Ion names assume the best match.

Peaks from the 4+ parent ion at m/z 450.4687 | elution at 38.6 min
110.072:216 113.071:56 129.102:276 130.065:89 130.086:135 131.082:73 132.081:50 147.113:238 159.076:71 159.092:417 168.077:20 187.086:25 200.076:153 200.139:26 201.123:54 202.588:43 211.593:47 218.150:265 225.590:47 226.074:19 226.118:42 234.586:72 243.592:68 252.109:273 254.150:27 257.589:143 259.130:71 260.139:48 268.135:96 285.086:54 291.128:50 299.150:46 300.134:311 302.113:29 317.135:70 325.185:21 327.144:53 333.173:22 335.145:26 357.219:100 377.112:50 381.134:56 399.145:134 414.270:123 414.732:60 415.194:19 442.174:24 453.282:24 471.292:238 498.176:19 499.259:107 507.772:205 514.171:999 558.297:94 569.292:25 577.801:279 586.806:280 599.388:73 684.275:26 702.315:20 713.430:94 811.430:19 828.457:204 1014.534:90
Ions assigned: 147.113: y1, 218.150: y2, 414.270: y4, 471.292: y5, 599.388: y6, 713.430: y7, 357.219: y7 2+, 828.457: y8, 414.732: y8 2+, 1014.534: y9, 507.772: y9 2+, 558.297: y10 2+, 586.806: y11 2+, 252.109: b2, 399.145: b3, 200.076: b3 2+, 514.171: b4, 257.589: b4 2+, 684.275: b6, 129.102: y1-H2O, 130.086: y1-NH3, 200.139: y2-H2O, 201.123: y2-NH3, 811.430: y8-NH3, 499.259: y9-NH3 2+, 577.801: y11-H2O 2+, 335.145: b3-CH4SO, 381.134: b3-H2O, 131.082: GT-CO internal, 159.076: GT internal, 254.150: GPV internal, 302.113: WD internal, 325.185: GPVA internal, 377.112: NM[Oxidation]D internal, 415.194: DNKG internal, 110.072: imm H, 159.092: imm W
Rank 1: HNM[Oxidation]DIGTWDNKGPVAK
Confidence: 0.99
Mass error: -0.6 ppm
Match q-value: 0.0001
Neutral mass: 1797.846 Da
Residues the ladder does not order: H1-N2, P13-V14

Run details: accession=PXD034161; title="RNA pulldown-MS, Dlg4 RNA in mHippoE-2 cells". The sample was prepared from Mus musculus. Recorded for this sample: strain: mHippoE-2; material: hippocampal cell line lysate; extract: RNA pulldown, streptavidin-agarose, biotin elution. Proteins were proteolysed with trypsin. The experiment used Q Exactive HF as its mass spectrometer.